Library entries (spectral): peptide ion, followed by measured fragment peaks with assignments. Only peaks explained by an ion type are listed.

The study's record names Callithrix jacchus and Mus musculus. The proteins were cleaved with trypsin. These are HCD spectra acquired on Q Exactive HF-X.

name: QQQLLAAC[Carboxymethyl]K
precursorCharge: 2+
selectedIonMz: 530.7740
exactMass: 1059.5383
msms:
  84.045: 249  # immonium Q-NH3
  84.081: 352  # immonium K-NH3
  86.097: 1000  # immonium L/I
  101.071: 232  # a1
  129.102: 549  # y1-H2O
  130.086: 193  # y1-NH3
  147.113: 378  # y1
  240.097: 73  # b2-NH3
  308.128: 65  # y2
  368.153: 81  # b3-NH3
  379.162: 56  # y3
  450.201: 67  # y4
  563.283: 69  # y5
Probability correct: 0.99